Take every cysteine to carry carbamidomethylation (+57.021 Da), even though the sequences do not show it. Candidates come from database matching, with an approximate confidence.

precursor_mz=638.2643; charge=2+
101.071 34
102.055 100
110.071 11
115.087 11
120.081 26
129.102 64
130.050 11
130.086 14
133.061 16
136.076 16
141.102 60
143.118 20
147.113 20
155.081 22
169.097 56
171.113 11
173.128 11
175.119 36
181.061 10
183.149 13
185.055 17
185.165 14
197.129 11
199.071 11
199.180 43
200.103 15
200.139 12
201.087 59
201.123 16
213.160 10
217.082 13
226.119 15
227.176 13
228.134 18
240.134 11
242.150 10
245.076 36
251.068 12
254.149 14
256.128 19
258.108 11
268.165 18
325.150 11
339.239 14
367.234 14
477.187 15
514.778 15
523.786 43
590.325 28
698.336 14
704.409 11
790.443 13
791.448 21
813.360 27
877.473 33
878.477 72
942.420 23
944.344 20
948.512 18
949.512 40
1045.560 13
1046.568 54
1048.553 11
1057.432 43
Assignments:
102.055  E immonium
183.149  a2
201.087  y2-H2O
268.165  b3
339.239  a4
367.234  b4
698.336  b7
813.360  b8
1057.432  b10
Candidate sequences:
#1 IPGVTDDDEDEA (prob. 90%)
Molecular formula: C51H78N12O26 | Calculated mass: 1274.5150 Da | Precursor mass error: -0.8 ppm | Intensity explained: 20% | Bond coverage: 5 of 11 | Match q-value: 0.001 | Order not fixed by the main ion series: I1-G3, T5-D7, E9-D10, E11-A12

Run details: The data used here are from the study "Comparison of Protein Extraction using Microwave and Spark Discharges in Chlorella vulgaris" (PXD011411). The sample was taken from Chlorella vulgaris. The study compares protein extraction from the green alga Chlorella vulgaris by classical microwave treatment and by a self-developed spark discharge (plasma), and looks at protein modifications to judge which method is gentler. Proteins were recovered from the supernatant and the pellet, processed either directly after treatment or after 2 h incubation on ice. Conditions of this sample: material: whole cells; treatment: spark discharge; extract: pellet; time: directly processed. Proteolysis: trypsin. Note that the data were acquired on Q Exactive with HCD fragmentation.